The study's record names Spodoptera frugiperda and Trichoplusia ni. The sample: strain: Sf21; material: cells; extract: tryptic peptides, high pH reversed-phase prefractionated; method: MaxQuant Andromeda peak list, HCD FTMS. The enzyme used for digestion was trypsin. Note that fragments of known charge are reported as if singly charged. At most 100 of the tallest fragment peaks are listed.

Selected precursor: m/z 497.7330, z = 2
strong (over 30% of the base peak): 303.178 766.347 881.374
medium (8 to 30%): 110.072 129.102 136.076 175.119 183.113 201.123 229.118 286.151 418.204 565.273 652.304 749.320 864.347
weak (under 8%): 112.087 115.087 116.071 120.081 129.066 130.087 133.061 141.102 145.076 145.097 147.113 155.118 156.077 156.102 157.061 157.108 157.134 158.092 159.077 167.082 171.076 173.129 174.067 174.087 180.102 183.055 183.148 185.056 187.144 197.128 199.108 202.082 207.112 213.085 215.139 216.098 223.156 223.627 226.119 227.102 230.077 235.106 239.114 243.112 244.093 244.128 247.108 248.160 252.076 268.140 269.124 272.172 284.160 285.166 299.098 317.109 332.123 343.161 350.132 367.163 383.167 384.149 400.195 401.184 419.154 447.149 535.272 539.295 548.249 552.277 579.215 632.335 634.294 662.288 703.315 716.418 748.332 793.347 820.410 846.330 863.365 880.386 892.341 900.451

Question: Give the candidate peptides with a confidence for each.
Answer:
* IDNSFDQR - 99%

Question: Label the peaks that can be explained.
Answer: {"y1": 175.12, "y2": 303.18, "y3": 418.20, "y4": 565.27, "y5": 652.30, "y6": 766.35, "y7": 881.37, "b2": 229.12, "b3": 343.16, "y1-H2O": 157.11, "y1-NH3": 158.09, "y2-H2O": 285.17, "y2-NH3": 286.15, "y3-H2O": 400.20, "y4-NH3": 548.25, "y5-H2O": 634.29, "y6-H2O": 748.33, "y6-NH3": 749.32, "y7-H2O": 863.37, "y7-NH3": 864.35, "a2": 201.12, "int(NS-CO)": 174.09, "int(NS)": 202.08, "int(SF-CO)": 207.11, "int(DQ-CO)": 216.10, "int(DN)": 230.08, "int(SF)": 235.11, "int(DQ)": 244.09, "int(DNS-H2O)": 299.10, "int(DNS)": 317.11, "int(SFD-H2O)": 332.12, "int(SFD)": 350.13, "imm. R-NH3": 112.09, "imm. F": 120.08}

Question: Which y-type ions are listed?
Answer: y1, y2, y3, y4, y5, y6 and y7.